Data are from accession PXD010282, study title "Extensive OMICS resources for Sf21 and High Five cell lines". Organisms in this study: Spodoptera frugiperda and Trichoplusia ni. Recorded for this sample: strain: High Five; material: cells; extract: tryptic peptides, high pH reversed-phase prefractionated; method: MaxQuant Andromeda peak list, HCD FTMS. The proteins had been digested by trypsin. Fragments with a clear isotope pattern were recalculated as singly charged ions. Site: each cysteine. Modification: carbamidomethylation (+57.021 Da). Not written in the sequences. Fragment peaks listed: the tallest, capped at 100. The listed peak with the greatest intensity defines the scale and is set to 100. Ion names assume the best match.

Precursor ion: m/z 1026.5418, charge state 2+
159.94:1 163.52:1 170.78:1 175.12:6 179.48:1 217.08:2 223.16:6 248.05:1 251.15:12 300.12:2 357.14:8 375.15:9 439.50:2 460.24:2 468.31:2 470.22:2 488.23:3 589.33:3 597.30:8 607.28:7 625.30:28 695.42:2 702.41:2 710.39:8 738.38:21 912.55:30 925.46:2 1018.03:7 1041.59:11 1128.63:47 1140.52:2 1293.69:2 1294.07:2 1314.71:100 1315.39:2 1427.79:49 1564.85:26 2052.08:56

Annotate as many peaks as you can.
175.12 → y1 +R
589.33 → y5
702.41 → y6 +L
912.55 → y8 +PI
1041.59 → y9 +E
1128.63 → y10 +S
1314.71 → y11 +W
1427.79 → y12 +L
1564.85 → y13 +H
217.08 → b2 +DT
375.15 → b4 +TG
488.23 → b5 +I
625.30 → b6 +H
738.38 → b7 +L
1140.52 → b10 +WSE
300.12 → b3-H2O
357.14 → b4-H2O
470.22 → b5-H2O
607.28 → b6-H2O
460.24 → a5
597.30 → a6
710.39 → a7
1018.03 → p-NH3^2+
2052.08 → p
223.16 → int IH-CO
251.15 → int IH

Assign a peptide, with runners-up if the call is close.
1. DTTGIHLWSEPILATLER, probability 99%

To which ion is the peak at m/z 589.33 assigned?
mz=589.33; ion=y5; description=the last 5 residues (ATLER), charge 1+

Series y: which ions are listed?
y1, y5, y6, y8, y9, y10, y11, y12 and y13.

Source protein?
Atlastin-like isoform X1 (LOC113501762, A0A7E5WDP5, Trichoplusia ni), residues 103 to 120.